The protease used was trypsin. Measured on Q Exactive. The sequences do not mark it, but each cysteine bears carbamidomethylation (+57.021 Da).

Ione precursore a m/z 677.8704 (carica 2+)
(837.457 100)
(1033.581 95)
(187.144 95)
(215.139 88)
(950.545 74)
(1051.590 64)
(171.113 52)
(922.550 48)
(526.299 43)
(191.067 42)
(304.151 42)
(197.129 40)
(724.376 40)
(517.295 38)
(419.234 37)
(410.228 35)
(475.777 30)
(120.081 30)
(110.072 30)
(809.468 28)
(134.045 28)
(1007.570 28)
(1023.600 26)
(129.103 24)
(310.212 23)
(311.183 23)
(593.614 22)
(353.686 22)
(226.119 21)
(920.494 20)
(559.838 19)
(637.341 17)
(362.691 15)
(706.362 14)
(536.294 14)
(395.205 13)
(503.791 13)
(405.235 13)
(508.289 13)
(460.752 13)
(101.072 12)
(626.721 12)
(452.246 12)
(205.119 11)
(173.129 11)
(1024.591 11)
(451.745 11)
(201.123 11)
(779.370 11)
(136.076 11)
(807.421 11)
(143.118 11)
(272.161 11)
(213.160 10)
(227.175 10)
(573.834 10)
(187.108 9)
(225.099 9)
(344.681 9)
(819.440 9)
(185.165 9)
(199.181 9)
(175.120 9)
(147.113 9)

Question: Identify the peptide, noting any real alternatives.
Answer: GPRPQTSLLTLGD (prob. 99%)

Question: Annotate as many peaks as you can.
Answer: Imm-Q (101.072), y1 (134.045), internal-LG-CO (143.118), internal-LG (171.113), internal-SL-CO (173.129), internal-LT-CO (187.144), y2 (191.067), internal-LT-H2O (197.129), internal-LL-CO (199.181), internal-SL (201.123), internal-LT (215.139), internal-PQ (226.119), internal-LL (227.175), internal-TLG (272.161), y3 (304.151), b3 (311.183), b7-H2O++ (353.686), b7++ (362.691), b8-H2O++ (410.228), b8++ (419.234), b9++ (475.777), b10-H2O++ (517.295), b10++ (526.299), b5 (536.294), b11-H2O++ (573.834), b6 (637.341), b7-H2O (706.362), b7 (724.376), a8 (809.468), y8 (819.440), b8 (837.457), a9 (922.550), b9 (950.545), a10 (1023.600), b10-H2O (1033.581), b10 (1051.590)